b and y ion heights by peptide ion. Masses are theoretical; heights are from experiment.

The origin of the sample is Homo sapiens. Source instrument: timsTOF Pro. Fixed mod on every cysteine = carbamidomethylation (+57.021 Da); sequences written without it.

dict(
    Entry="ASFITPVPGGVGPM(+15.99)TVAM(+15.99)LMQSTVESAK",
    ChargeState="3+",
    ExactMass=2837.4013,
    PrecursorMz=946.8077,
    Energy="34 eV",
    mz=np.array([419.229,520.277,533.293,656.318,849.431,878.420,906.931,1026.562,1240.591]),
    rel_int=np.array([601,102,999,347,500,112,795,387,581]),
    annotation=["b4","b5","y5","y12^2","y8","y16^2","y17^2","b11","y11"]
)

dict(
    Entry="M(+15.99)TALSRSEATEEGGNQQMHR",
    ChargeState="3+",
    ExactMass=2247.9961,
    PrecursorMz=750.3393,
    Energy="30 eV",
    mz=np.array([382.192,676.345,679.299,743.821,763.377,787.337,892.419,1037.949]),
    rel_int=np.array([765,983,874,773,999,788,874,328]),
    annotation=["b7^2","b6","y12^2","y13^2","b7","y14^2","b8","b19^2"]
)

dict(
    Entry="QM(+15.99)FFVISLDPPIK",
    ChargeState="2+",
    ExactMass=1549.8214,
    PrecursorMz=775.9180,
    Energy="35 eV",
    mz=np.array([260.197,276.101,357.250,423.170,454.302,569.329,570.238,669.307,682.413,769.445,782.391,869.423,882.529,981.598,1097.534,1128.666,1275.735]),
    rel_int=np.array([263,432,456,95,456,243,462,381,395,999,182,385,618,466,236,260,476]),
    annotation=["y2","b2","y3","b3","y4","y5","b4","b5","y6","y7","b6","b7","y8","y9","b9","y10","y11"]
)

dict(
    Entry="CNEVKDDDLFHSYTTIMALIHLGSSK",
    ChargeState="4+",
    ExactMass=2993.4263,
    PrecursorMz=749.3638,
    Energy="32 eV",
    mz=np.array([314.674,378.198,404.123,427.758,463.277,491.282,503.192,528.797,585.339,618.764,628.341,631.287,686.387,687.293,730.809,741.425,746.314,767.919,811.435,854.509,861.341,913.388,925.547,976.368,1035.451,1056.587,1089.452,1127.511]),
    rel_int=np.array([564,502,595,839,496,882,582,999,570,760,803,478,779,638,668,564,484,429,496,270,257,454,343,588,460,349,490,257]),
    annotation=["y6^2","y4","b3","y8^2","y9^2","y5","b4","y10^2","y11^2","b10^2","y6","b5","y13^2","b11^2","b12^2","y7","b6","y14^2","y15^2","y8","b7","b15^2","y9","b8","b17^2","y10","b9","b19^2"]
)

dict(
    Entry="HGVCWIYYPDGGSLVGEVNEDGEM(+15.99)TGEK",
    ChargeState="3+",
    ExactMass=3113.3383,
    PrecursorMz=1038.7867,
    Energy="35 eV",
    mz=np.array([581.260,612.756,753.350,767.324,882.351,945.928,1125.436,1410.569,1420.102]),
    rel_int=np.array([582,560,856,604,736,999,768,241,538]),
    annotation=["y5","y11^2","b6","y7","y8","b17^2","y10","y13","b26^2"]
)

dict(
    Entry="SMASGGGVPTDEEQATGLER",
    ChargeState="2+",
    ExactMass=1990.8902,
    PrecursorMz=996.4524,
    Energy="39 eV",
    mz=np.array([290.117,377.149,474.267,491.192,548.213,575.315,646.352,647.282,774.410,1248.570,1345.623]),
    rel_int=np.array([392,461,446,300,154,592,415,891,999,384,607]),
    annotation=["b3","b4","y4","b6","b7","y5","y6","b8","y7","y11","y12"]
)

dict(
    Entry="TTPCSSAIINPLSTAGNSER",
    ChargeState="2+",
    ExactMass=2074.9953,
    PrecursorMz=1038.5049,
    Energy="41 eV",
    mz=np.array([562.258,633.295,634.250,818.371,1031.512,1045.498,1145.555]),
    rel_int=np.array([999,538,879,538,410,162,367]),
    annotation=["y5","y6","b6","b8","y10","b10","y11"]
)

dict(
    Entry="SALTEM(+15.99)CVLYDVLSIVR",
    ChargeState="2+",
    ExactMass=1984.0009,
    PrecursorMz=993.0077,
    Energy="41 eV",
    mz=np.array([274.187,474.303,587.388,649.286,686.456,801.483,908.385,964.546,1021.469,1077.630,1336.729]),
    rel_int=np.array([729,623,823,505,999,717,811,635,952,999,306]),
    annotation=["y2","y4","y5","b6","y6","y7","b8","y8","b9","y9","y11"]
)

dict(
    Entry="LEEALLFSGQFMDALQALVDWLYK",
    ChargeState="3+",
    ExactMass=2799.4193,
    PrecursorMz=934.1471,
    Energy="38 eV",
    mz=np.array([372.177,423.260,443.214,556.298,568.311,624.853,660.372,669.382,724.366,816.450,823.435,903.482,936.519,1007.556,1066.530,1088.562,1135.615,1434.763,1552.735]),
    rel_int=np.array([412,563,999,907,706,613,789,907,688,638,706,495,487,680,630,353,907,487,269]),
    annotation=["b3","y3","b4","b5","y9^2","y10^2","y11^2","b6","y5","b7","y6","b8","y7","y8","y18^2","b10","y9","y12","b14"]
)

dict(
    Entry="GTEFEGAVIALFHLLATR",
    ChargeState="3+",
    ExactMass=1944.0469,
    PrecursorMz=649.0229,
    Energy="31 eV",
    mz=np.array([288.119,429.253,460.288,521.314,564.230,573.372,577.856,627.390,662.909,691.419,692.289,710.431,755.941,829.475,857.499,893.996,970.583,1041.620]),
    rel_int=np.array([527,659,437,943,361,833,964,257,673,999,361,312,569,590,319,153,500,638]),
    annotation=["b3","y7^2","y4","y9^2","b5","y5","y10^2","y11^2","y12^2","y13^2","b7","y6","y14^2","y15^2","y7","y16^2","y8","y9"]
)